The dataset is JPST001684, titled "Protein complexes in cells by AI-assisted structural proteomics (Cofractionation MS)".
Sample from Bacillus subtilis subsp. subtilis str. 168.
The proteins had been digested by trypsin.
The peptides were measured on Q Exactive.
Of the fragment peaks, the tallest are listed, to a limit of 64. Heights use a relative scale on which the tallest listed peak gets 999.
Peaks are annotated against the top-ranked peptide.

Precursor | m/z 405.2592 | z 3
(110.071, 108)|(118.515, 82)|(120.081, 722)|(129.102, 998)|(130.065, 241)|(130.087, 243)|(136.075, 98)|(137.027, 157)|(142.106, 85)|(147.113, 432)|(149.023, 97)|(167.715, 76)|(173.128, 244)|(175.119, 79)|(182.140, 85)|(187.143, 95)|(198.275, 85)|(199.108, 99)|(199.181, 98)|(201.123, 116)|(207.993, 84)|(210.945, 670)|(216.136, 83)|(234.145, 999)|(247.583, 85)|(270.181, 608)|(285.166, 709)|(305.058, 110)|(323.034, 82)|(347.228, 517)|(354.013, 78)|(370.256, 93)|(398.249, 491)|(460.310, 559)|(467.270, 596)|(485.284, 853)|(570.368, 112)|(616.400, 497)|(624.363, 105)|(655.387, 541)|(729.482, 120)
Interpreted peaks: 147.113 [y(1)]; 234.145 [y(2)]; 347.228 [y(3)]; 460.310 [y(4)]; 616.400 [y(6)]; 729.482 [y(7)]; 285.166 [b(2)]; 398.249 [b(3)]; 485.284 [b(4)]; 655.387 [b(6)]; 129.102 [y(1)-H2O]; 130.087 [y(1)-NH3]; 216.136 [y(2)-H2O]; 467.270 [b(4)-H2O]; 370.256 [a(3)]; 173.128 [internal LS-CO]; 201.123 [internal LS]; 270.181 [internal LGV]
ID: RQLSLGVLLSK, probability 0.99
PTMs: none; Molecular formula: C54H100N16O15; Theoretical neutral mass: 1212.7554 Da; Precursor error: +0.3 ppm; Organism: Bacillus subtilis; Precursor neutral mass: 1212.756 Da; Residues whose order the peaks leave open: R1-Q2